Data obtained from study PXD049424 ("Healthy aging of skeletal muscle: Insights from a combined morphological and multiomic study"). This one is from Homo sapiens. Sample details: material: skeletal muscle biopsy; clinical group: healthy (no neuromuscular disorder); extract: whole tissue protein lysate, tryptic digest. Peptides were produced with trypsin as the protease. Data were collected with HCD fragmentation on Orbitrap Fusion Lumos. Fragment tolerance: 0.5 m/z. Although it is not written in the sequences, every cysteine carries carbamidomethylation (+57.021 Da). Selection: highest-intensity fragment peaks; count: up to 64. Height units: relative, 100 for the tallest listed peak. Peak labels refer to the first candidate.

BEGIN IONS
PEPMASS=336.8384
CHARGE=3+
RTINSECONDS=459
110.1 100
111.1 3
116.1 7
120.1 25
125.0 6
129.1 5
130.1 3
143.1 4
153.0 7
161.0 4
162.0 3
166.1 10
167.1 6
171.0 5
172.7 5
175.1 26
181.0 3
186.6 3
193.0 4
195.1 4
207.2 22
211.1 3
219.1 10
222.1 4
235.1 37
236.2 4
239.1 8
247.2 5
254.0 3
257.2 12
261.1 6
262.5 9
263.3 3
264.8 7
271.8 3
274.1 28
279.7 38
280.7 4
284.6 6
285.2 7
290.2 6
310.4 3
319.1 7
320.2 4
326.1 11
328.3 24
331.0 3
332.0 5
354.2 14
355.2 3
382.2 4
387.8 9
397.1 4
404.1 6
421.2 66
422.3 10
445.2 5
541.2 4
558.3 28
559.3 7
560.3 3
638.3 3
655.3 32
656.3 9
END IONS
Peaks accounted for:
imm H	110.1
b1	116.1
imm F	120.1
y1	175.1
y5^3	219.1
y2-NH3	257.2
y2	274.1
y4^2	279.7
a3	326.1
y5^2	328.3
b3	354.2
b3 13C	355.2
y3	421.2
y3 13C	422.3
y4	558.3
y4 13C	559.3
y5	655.3
y5 13C	656.3
Proposed peptide: [+27.9949]-STHPHFVR, 0.75; S[+27.9949]THPHFVR, 0.05; none of these, 0.20
The fragments leave the site open.
Observed mass: 1007.493 Da